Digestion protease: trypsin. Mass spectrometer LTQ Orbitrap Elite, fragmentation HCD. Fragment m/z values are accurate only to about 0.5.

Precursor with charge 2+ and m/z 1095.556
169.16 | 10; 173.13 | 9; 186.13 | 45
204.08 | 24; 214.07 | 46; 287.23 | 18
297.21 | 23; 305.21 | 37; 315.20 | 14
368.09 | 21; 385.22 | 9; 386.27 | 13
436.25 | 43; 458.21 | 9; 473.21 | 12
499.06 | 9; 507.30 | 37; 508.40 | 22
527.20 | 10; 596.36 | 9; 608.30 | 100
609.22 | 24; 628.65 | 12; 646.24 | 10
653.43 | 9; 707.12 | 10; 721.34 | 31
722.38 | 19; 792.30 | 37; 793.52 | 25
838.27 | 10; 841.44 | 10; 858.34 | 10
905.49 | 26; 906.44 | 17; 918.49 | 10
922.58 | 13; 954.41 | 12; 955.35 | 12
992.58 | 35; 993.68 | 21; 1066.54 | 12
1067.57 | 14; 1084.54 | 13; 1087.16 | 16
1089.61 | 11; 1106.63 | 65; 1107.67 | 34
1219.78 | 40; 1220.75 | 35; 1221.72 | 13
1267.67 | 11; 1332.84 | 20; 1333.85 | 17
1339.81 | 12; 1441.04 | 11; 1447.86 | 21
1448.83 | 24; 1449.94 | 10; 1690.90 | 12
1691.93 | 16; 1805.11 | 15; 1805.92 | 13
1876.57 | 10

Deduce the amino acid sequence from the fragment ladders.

At charge 2+, a precursor m/z of 1095.556 gives a neutral mass of 2189.097 Da.

With water plus a proton (19.018) as the starting point, the y ladder from the C-terminus reads:
y2 204.08: +185.06 = possibly A + N, or G + K/Q
y3 305.21: +101.13 = T
y4 436.25: +131.04 = M
y5 507.30: +71.05 = A
y6 608.30: +101.00 = T
y7 721.34: +113.04 = L/I
y8 792.30: +70.96 = A
y9 905.49: +113.19 = L/I
y10 992.58: +87.09 = S
y11 1106.63: +114.05 = N
y12 1219.78: +113.15 = L/I
y13 1332.84: +113.06 = L/I
y14 1447.86: +115.02 = D
y16 1690.90: +243.04 = possibly D + K/Q, or E + N, or G + W, or R + S
Last y ion to whole peptide (MH+): 499.20 = an unresolved gap

b-ion series, N-terminus onward, starting at 1.007 (a proton):
b2 214.07: +213.06 = possibly G + R, or N + V
b3 315.20: +101.13 = T
b4 386.27: +71.07 = A
b(n) 858.34: +472.07 = an unresolved gap
b(n) 1084.54: +226.20 = possibly E + P, or L/I + L/I

b 386.27 plus y 1690.90 differs from the neutral mass plus two protons by 113.94 = N

Sequence with mass gaps: [213.06 Da]TAN[243.04 Da]DLLNSLALTAMT[185.06 Da]. Read L as L or I.

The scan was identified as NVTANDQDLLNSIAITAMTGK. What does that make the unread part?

Gap 213.06 -> NV (213.111)
Gap 243.04 -> DQ (243.086)
Gap 185.06 -> GK (185.116)
The peptide's calculated mass is 2189.100 Da.

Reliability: very high, 99%
Explained peaks:
186.13	a2
204.08	y2
214.07	b2
287.23	a3 or y3-18
297.21	b3-18
305.21	y3
315.20	b3
368.09	b4-18
386.27	b4
436.25	y4
507.30	y5
608.30	y6
609.22	y6 isotope
721.34	y7
792.30	y8
841.44	b8-17
858.34	b8
905.49	y9
906.44	y9 isotope
954.41	b9-17
992.58	y10
993.68	y10 isotope
1066.54	b10-18
1067.57	b10-17
1084.54	b10
1089.61	y11-17
1106.63	y11
1107.67	y11 isotope
1219.78	y12
1220.75	y12 isotope
1267.67	b12-18
1332.84	y13
1333.85	y13 isotope
1447.86	y14
1690.90	y16
1691.93	y16 isotope